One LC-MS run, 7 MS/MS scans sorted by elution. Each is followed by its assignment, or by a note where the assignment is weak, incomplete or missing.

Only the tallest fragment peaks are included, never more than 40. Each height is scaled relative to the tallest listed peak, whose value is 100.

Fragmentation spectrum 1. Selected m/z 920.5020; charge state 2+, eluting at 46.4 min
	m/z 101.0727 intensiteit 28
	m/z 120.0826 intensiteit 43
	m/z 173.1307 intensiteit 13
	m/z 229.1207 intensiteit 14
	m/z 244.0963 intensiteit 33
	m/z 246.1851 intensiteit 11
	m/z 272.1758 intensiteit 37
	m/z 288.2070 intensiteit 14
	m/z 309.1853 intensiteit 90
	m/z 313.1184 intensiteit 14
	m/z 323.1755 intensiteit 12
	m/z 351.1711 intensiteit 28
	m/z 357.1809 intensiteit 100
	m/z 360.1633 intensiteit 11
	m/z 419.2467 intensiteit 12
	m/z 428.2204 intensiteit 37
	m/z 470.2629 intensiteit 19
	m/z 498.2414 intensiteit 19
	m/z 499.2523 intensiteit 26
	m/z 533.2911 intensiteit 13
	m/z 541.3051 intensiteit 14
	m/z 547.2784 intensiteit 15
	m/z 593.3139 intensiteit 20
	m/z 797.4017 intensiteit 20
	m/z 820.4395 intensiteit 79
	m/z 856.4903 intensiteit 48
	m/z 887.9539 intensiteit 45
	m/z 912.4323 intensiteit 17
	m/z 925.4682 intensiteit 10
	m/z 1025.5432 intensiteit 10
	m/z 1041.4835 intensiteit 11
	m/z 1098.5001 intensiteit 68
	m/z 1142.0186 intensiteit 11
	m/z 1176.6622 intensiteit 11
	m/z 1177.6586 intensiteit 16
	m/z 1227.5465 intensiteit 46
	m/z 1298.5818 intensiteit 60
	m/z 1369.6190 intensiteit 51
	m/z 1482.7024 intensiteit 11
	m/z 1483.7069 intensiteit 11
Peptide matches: unassigned

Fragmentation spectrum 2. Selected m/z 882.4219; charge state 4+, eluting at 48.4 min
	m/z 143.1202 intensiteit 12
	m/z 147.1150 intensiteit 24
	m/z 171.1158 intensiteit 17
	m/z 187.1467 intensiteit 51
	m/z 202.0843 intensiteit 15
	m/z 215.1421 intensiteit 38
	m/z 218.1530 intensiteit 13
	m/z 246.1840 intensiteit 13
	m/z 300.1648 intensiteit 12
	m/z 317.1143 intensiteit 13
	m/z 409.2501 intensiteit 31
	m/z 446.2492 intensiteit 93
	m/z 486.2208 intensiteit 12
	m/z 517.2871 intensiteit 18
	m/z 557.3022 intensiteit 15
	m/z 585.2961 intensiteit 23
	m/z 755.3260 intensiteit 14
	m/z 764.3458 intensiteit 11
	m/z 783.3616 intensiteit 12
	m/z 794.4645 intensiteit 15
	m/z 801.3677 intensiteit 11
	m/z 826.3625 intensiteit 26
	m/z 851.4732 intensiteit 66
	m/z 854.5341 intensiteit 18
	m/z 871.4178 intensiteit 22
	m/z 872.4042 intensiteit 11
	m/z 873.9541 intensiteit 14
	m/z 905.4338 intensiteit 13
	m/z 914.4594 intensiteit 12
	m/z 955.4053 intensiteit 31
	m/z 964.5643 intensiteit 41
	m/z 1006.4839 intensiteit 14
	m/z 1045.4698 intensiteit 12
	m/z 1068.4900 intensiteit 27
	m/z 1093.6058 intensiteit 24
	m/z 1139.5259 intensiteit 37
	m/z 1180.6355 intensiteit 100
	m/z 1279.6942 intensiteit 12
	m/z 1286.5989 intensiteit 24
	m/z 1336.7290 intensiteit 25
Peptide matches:
1. TIVYNVNHSELDGSETVVSGASC[+57.0215]TTN[+0.9840]C[+57.0215]LAPMAK	0.55
2. something else	0.45
Ions assigned:
	m/z 143.1202 intensiteit 12 [n/a]
	m/z 147.1150 intensiteit 24 [y1]
	m/z 171.1158 intensiteit 17 [n/a]
	m/z 187.1467 intensiteit 51 [a2]
	m/z 202.0843 intensiteit 15 [n/a]
	m/z 215.1421 intensiteit 38 [b2]
	m/z 218.1530 intensiteit 13 [y2]
	m/z 246.1840 intensiteit 13 [n/a]
	m/z 300.1648 intensiteit 12 [n/a]
	m/z 317.1143 intensiteit 13 [n/a]
	m/z 409.2501 intensiteit 31 [n/a]
	m/z 446.2492 intensiteit 93 [y4]
	m/z 486.2208 intensiteit 12 [n/a]
	m/z 517.2871 intensiteit 18 [y5]
	m/z 557.3022 intensiteit 15 [n/a]
	m/z 585.2961 intensiteit 23 [n/a]
	m/z 755.3260 intensiteit 14 [n/a]
	m/z 764.3458 intensiteit 11 [n/a]
	m/z 783.3616 intensiteit 12 [n/a]
	m/z 794.4645 intensiteit 15 [n/a]
	m/z 801.3677 intensiteit 11 [n/a]
	m/z 826.3625 intensiteit 26 [n/a]
	m/z 851.4732 intensiteit 66 [n/a]
	m/z 854.5341 intensiteit 18 [n/a]
	m/z 871.4178 intensiteit 22 [b16-H2O++]
	m/z 872.4042 intensiteit 11 [n/a]
	m/z 873.9541 intensiteit 14 [n/a]
	m/z 905.4338 intensiteit 13 [y8]
	m/z 914.4594 intensiteit 12 [n/a]
	m/z 955.4053 intensiteit 31 [n/a]
	m/z 964.5643 intensiteit 41 [n/a]
	m/z 1006.4839 intensiteit 14 [y9]
	m/z 1045.4698 intensiteit 12 [n/a]
	m/z 1068.4900 intensiteit 27 [n/a]
	m/z 1093.6058 intensiteit 24 [n/a]
	m/z 1139.5259 intensiteit 37 [n/a]
	m/z 1180.6355 intensiteit 100 [n/a]
	m/z 1279.6942 intensiteit 12 [n/a]
	m/z 1286.5989 intensiteit 24 [n/a]
	m/z 1336.7290 intensiteit 25 [n/a]

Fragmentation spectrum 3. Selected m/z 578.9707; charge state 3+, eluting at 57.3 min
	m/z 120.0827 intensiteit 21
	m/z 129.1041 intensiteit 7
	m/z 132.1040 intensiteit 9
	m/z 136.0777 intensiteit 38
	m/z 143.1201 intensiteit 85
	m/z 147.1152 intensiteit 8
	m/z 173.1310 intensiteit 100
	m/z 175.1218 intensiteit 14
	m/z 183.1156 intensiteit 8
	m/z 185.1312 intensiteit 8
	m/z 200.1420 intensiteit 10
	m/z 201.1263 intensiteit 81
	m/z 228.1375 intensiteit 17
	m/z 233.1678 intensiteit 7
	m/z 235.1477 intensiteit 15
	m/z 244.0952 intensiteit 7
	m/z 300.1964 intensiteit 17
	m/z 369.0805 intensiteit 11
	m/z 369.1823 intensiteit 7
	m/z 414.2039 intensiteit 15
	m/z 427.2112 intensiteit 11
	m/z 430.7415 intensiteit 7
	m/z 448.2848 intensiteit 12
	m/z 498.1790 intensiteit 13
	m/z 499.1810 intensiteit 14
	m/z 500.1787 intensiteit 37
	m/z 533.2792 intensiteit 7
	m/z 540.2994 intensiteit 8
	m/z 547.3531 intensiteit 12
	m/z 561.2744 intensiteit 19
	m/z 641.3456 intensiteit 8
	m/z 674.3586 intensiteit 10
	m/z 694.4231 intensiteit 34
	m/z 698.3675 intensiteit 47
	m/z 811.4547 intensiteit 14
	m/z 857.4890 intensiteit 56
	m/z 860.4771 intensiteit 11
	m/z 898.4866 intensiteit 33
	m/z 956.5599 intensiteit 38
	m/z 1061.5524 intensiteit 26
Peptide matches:
1. [+57.0215]-IGADFLYSLGTLHDR	0.75
2. something else	0.25
Ions assigned:
	m/z 120.0827 intensiteit 21 [imm. F]
	m/z 129.1041 intensiteit 7 [n/a]
	m/z 132.1040 intensiteit 9 [n/a]
	m/z 136.0777 intensiteit 38 [imm. Y]
	m/z 143.1201 intensiteit 85 [a1]
	m/z 147.1152 intensiteit 8 [n/a]
	m/z 173.1310 intensiteit 100 [int(SL-CO)]
	m/z 175.1218 intensiteit 14 [y1]
	m/z 183.1156 intensiteit 8 [int(SL-H2O)]
	m/z 185.1312 intensiteit 8 [n/a]
	m/z 200.1420 intensiteit 10 [a2]
	m/z 201.1263 intensiteit 81 [int(SL)]
	m/z 228.1375 intensiteit 17 [b2]
	m/z 233.1678 intensiteit 7 [n/a]
	m/z 235.1477 intensiteit 15 [n/a]
	m/z 244.0952 intensiteit 7 [int(GAD)]
	m/z 300.1964 intensiteit 17 [n/a]
	m/z 369.0805 intensiteit 11 [n/a]
	m/z 369.1823 intensiteit 7 [n/a]
	m/z 414.2039 intensiteit 15 [b4]
	m/z 427.2112 intensiteit 11 [y3]
	m/z 430.7415 intensiteit 7 [n/a]
	m/z 448.2848 intensiteit 12 [n/a]
	m/z 498.1790 intensiteit 13 [n/a]
	m/z 499.1810 intensiteit 14 [n/a]
	m/z 500.1787 intensiteit 37 [n/a]
	m/z 533.2792 intensiteit 7 [a5]
	m/z 540.2994 intensiteit 8 [y4]
	m/z 547.3531 intensiteit 12 [n/a]
	m/z 561.2744 intensiteit 19 [b5]
	m/z 641.3456 intensiteit 8 [y5]
	m/z 674.3586 intensiteit 10 [b6]
	m/z 694.4231 intensiteit 34 [n/a]
	m/z 698.3675 intensiteit 47 [y6]
	m/z 811.4547 intensiteit 14 [y7]
	m/z 857.4890 intensiteit 56 [n/a]
	m/z 860.4771 intensiteit 11 [n/a]
	m/z 898.4866 intensiteit 33 [y8]
	m/z 956.5599 intensiteit 38 [n/a]
	m/z 1061.5524 intensiteit 26 [y9]

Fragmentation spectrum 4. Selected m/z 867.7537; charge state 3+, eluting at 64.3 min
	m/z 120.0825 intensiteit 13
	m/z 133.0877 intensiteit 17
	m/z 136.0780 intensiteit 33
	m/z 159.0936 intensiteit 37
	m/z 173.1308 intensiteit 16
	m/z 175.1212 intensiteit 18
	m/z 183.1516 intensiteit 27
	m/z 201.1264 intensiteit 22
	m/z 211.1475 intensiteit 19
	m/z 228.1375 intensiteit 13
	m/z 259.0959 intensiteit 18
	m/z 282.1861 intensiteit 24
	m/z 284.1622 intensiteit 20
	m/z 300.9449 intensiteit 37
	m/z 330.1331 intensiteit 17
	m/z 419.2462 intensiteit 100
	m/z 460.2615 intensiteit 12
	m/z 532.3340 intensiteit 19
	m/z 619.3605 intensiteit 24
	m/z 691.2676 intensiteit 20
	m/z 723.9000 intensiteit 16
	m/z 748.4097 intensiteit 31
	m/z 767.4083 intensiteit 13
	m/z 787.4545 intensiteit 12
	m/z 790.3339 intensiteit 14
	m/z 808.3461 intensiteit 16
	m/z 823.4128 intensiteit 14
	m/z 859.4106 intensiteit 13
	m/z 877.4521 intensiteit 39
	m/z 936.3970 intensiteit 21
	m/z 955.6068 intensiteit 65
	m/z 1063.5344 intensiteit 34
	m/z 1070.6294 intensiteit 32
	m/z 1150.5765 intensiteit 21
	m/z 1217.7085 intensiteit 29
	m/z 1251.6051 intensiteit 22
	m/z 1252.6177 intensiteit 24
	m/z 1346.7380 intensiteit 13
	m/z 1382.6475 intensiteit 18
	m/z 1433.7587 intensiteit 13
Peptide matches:
1. EEAYDTVQPLAMTSWEESLPFR picked at isotope +2	0.99
Calculated monoisotopic mass: 2598.1948 Da | Cleavages seen: 14 of 21 | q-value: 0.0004
Ions assigned:
	m/z 120.0825 intensiteit 13 [imm. F]
	m/z 133.0877 intensiteit 17 [n/a]
	m/z 136.0780 intensiteit 33 [imm. Y]
	m/z 159.0936 intensiteit 37 [imm. W]
	m/z 173.1308 intensiteit 16 [int(TV-CO)]
	m/z 175.1212 intensiteit 18 [y1]
	m/z 183.1516 intensiteit 27 [int(PL-CO)]
	m/z 201.1264 intensiteit 22 [int(TV)]
	m/z 211.1475 intensiteit 19 [int(PL)]
	m/z 228.1375 intensiteit 13 [int(VQ)]
	m/z 259.0959 intensiteit 18 [b2]
	m/z 282.1861 intensiteit 24 [int(PLA)]
	m/z 284.1622 intensiteit 20 [n/a]
	m/z 300.9449 intensiteit 37 [n/a]
	m/z 330.1331 intensiteit 17 [b3]
	m/z 419.2462 intensiteit 100 [y3]
	m/z 460.2615 intensiteit 12 [n/a]
	m/z 532.3340 intensiteit 19 [y4]
	m/z 619.3605 intensiteit 24 [y5]
	m/z 691.2676 intensiteit 20 [b6-H2O]
	m/z 723.9000 intensiteit 16 [n/a]
	m/z 748.4097 intensiteit 31 [y6]
	m/z 767.4083 intensiteit 13 [n/a]
	m/z 787.4545 intensiteit 12 [n/a]
	m/z 790.3339 intensiteit 14 [b7-H2O]
	m/z 808.3461 intensiteit 16 [b7]
	m/z 823.4128 intensiteit 14 [y14-H2O++]
	m/z 859.4106 intensiteit 13 [n/a]
	m/z 877.4521 intensiteit 39 [y7]
	m/z 936.3970 intensiteit 21 [b8]
	m/z 955.6068 intensiteit 65 [n/a]
	m/z 1063.5344 intensiteit 34 [y8]
	m/z 1070.6294 intensiteit 32 [n/a]
	m/z 1150.5765 intensiteit 21 [y9]
	m/z 1217.7085 intensiteit 29 [n/a]
	m/z 1251.6051 intensiteit 22 [y10]
	m/z 1252.6177 intensiteit 24 [y10 iso1]
	m/z 1346.7380 intensiteit 13 [n/a]
	m/z 1382.6475 intensiteit 18 [y11]
	m/z 1433.7587 intensiteit 13 [n/a]

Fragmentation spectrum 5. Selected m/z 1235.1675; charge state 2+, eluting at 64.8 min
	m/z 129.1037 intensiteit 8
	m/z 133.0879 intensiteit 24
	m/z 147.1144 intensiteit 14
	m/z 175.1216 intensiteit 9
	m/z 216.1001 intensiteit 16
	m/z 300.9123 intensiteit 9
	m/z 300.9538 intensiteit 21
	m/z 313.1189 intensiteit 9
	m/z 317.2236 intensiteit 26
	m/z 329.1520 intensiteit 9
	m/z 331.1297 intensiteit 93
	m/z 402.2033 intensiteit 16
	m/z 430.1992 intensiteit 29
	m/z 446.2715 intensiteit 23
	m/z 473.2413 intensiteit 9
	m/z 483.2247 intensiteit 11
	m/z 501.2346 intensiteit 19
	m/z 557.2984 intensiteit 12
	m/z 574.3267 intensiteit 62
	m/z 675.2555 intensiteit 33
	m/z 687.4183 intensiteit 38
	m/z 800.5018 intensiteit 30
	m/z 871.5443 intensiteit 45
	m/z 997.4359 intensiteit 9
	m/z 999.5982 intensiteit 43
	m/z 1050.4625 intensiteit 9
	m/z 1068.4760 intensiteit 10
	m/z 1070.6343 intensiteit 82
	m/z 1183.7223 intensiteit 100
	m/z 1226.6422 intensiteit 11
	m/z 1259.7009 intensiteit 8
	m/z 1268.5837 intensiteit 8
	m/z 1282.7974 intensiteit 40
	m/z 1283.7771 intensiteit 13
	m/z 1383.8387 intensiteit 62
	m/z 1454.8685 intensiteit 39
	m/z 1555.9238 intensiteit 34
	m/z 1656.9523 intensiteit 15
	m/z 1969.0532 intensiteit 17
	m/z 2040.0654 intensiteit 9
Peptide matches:
1. TNDVAGD[-18.0106]GTTTATVLAQALIQEGLK	0.45
2. TNDVAGDGT[-18.0106]TTATVLAQALIQEGLK	0.40
3. something else	0.15
The peaks do not settle the modification site.
Taxon: Brochothrix thermosphacta
Ions assigned, assuming the first:
	m/z 129.1037 intensiteit 8 [y1-H2O]
	m/z 133.0879 intensiteit 24 [n/a]
	m/z 147.1144 intensiteit 14 [y1]
	m/z 175.1216 intensiteit 9 [n/a]
	m/z 216.1001 intensiteit 16 [b2]
	m/z 300.9123 intensiteit 9 [n/a]
	m/z 300.9538 intensiteit 21 [n/a]
	m/z 313.1189 intensiteit 9 [b3-H2O]
	m/z 317.2236 intensiteit 26 [y3]
	m/z 329.1520 intensiteit 9 [int(NDV)]
	m/z 331.1297 intensiteit 93 [b3]
	m/z 402.2033 intensiteit 16 [a4]
	m/z 430.1992 intensiteit 29 [b4]
	m/z 446.2715 intensiteit 23 [y4]
	m/z 473.2413 intensiteit 9 [a5]
	m/z 483.2247 intensiteit 11 [b5-H2O]
	m/z 501.2346 intensiteit 19 [b5]
	m/z 557.2984 intensiteit 12 [y5-NH3]
	m/z 574.3267 intensiteit 62 [y5]
	m/z 675.2555 intensiteit 33 [n/a]
	m/z 687.4183 intensiteit 38 [y6]
	m/z 800.5018 intensiteit 30 [y7]
	m/z 871.5443 intensiteit 45 [y8]
	m/z 997.4359 intensiteit 9 [b11-H2O]
	m/z 999.5982 intensiteit 43 [y9]
	m/z 1050.4625 intensiteit 9 [n/a]
	m/z 1068.4760 intensiteit 10 [b12-H2O]
	m/z 1070.6343 intensiteit 82 [y10]
	m/z 1183.7223 intensiteit 100 [y11]
	m/z 1226.6422 intensiteit 11 [precursor-NH3++]
	m/z 1259.7009 intensiteit 8 [n/a]
	m/z 1268.5837 intensiteit 8 [b14-H2O]
	m/z 1282.7974 intensiteit 40 [y12]
	m/z 1283.7771 intensiteit 13 [n/a]
	m/z 1383.8387 intensiteit 62 [y13]
	m/z 1454.8685 intensiteit 39 [y14]
	m/z 1555.9238 intensiteit 34 [y15]
	m/z 1656.9523 intensiteit 15 [y16]
	m/z 1969.0532 intensiteit 17 [n/a]
	m/z 2040.0654 intensiteit 9 [n/a]

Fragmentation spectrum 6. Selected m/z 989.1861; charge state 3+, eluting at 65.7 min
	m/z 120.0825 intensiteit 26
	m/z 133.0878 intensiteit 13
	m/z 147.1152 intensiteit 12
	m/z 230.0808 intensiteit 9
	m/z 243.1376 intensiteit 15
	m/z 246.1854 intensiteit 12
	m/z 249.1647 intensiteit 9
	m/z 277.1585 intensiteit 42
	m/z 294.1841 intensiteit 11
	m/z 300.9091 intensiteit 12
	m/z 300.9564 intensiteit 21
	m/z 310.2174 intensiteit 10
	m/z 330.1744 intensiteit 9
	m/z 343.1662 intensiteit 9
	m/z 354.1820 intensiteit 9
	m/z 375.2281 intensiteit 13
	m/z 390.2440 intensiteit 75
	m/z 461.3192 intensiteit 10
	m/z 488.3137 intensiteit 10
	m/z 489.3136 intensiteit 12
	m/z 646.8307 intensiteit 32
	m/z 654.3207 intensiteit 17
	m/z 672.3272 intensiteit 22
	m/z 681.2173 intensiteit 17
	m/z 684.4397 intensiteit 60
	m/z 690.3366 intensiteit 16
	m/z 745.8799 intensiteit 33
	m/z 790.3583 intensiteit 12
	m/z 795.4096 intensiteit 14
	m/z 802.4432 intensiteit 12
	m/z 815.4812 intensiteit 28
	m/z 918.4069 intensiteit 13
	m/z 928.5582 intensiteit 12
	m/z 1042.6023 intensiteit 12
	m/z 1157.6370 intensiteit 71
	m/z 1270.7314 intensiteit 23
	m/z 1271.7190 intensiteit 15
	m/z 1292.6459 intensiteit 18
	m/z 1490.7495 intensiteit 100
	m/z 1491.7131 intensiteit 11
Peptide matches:
1. IESTTGTPAM[+15.9949]EVFDQAIN[+0.9840]NIMPVLEVK picked at isotope +1	0.80
2. IESTTGTPAM[+15.9949]EVFDQAINN[+0.9840]IMPVLEVK picked at isotope +1	0.10
Taxon: Brochothrix thermosphacta
Ions assigned, assuming the first:
	m/z 120.0825 intensiteit 26 [imm. F]
	m/z 133.0878 intensiteit 13 [n/a]
	m/z 147.1152 intensiteit 12 [y1]
	m/z 230.0808 intensiteit 9 [n/a]
	m/z 243.1376 intensiteit 15 [b2]
	m/z 246.1854 intensiteit 12 [y2]
	m/z 249.1647 intensiteit 9 [n/a]
	m/z 277.1585 intensiteit 42 [n/a]
	m/z 294.1841 intensiteit 11 [n/a]
	m/z 300.9091 intensiteit 12 [n/a]
	m/z 300.9564 intensiteit 21 [n/a]
	m/z 310.2174 intensiteit 10 [int(PVL)]
	m/z 330.1744 intensiteit 9 [b3]
	m/z 343.1662 intensiteit 9 [int(IN[+0.9840]N)]
	m/z 354.1820 intensiteit 9 [n/a]
	m/z 375.2281 intensiteit 13 [y3]
	m/z 390.2440 intensiteit 75 [n/a]
	m/z 461.3192 intensiteit 10 [n/a]
	m/z 488.3137 intensiteit 10 [y4]
	m/z 489.3136 intensiteit 12 [n/a]
	m/z 646.8307 intensiteit 32 [n/a]
	m/z 654.3207 intensiteit 17 [n/a]
	m/z 672.3272 intensiteit 22 [b7-H2O]
	m/z 681.2173 intensiteit 17 [n/a]
	m/z 684.4397 intensiteit 60 [y6]
	m/z 690.3366 intensiteit 16 [b7]
	m/z 745.8799 intensiteit 33 [n/a]
	m/z 790.3583 intensiteit 12 [n/a]
	m/z 795.4096 intensiteit 14 [n/a]
	m/z 802.4432 intensiteit 12 [n/a]
	m/z 815.4812 intensiteit 28 [y7]
	m/z 918.4069 intensiteit 13 [n/a]
	m/z 928.5582 intensiteit 12 [y8]
	m/z 1042.6023 intensiteit 12 [y9]
	m/z 1157.6370 intensiteit 71 [y10]
	m/z 1270.7314 intensiteit 23 [y11]
	m/z 1271.7190 intensiteit 15 [n/a]
	m/z 1292.6459 intensiteit 18 [n/a]
	m/z 1490.7495 intensiteit 100 [n/a]
	m/z 1491.7131 intensiteit 11 [n/a]

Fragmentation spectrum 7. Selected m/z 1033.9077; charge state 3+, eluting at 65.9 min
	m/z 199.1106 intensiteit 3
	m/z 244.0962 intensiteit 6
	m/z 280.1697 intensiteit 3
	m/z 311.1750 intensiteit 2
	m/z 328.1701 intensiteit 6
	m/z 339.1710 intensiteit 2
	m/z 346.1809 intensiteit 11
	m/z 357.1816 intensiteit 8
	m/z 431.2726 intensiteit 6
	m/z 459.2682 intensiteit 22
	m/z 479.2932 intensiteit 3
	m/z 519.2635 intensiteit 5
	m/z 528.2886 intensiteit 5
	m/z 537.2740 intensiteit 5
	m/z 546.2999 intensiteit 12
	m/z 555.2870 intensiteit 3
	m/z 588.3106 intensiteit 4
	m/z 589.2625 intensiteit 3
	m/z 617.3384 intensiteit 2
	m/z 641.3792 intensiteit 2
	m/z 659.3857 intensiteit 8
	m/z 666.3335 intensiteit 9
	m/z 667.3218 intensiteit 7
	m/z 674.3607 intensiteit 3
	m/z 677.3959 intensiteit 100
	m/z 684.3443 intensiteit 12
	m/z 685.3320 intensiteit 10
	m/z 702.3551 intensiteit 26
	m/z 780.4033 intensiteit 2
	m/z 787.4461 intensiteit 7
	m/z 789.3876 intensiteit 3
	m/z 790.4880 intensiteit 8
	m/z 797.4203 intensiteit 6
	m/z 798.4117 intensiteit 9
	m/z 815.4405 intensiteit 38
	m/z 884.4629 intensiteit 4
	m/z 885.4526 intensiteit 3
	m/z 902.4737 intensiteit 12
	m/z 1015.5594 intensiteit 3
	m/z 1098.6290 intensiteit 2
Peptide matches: unidentified

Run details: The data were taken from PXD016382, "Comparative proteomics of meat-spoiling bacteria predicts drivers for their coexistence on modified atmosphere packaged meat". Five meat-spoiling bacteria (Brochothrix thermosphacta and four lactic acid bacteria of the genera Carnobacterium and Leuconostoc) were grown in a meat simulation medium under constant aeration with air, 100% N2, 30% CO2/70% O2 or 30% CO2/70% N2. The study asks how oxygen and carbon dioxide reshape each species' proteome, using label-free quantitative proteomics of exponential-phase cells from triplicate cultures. The proteins underwent trypsin digestion. Spectra from Q Exactive HF-X, fragmentation method HCD.